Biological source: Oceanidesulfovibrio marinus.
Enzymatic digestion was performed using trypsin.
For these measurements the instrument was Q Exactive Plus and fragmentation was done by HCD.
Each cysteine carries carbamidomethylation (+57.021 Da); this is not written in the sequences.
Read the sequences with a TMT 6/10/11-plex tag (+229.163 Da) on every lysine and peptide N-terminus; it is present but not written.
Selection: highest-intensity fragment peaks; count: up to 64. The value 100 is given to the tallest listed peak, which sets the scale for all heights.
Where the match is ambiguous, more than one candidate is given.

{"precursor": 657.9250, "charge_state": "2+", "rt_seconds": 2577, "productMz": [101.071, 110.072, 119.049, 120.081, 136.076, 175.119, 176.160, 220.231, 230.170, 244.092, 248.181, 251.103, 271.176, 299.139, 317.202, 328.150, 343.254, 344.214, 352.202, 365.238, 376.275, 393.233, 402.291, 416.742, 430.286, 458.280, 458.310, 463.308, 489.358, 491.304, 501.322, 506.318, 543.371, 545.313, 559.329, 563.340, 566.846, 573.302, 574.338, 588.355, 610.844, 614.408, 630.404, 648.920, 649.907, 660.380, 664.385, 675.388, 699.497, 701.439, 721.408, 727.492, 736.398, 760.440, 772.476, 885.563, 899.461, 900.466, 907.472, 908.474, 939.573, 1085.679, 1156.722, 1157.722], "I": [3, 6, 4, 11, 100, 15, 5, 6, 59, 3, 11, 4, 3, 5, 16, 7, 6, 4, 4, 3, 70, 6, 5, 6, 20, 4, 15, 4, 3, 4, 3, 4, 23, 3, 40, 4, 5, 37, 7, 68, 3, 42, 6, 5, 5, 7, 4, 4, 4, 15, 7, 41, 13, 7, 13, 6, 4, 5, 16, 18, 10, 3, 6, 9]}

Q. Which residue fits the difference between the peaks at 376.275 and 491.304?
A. The residue mass of aspartate (D) is 115.027, which matches the gap of 115.029.

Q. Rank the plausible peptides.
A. SLLAIPDK
Match confidence: 99%

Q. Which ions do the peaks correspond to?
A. 230.170 whole tag | 317.202 b(1) | 376.275 y(1) | 402.291 a(2) | 430.286 b(2) | 491.304 y(2) | 543.371 b(3) | 588.355 y(3) | 614.408 b(4) | 648.920 p-H2O^2+ | 699.497 a(5) | 701.439 y(4) | 727.492 b(5) | 772.476 y(5) | 885.563 y(6) | 939.573 b(7)

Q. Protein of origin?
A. Penicillin acylase family protein (E8L03_04975, A0ABX6NDS6), residues 196 to 203; it is shared, with other genes numbering 1.

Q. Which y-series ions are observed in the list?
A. y1, y2, y3, y4, y5 and y6.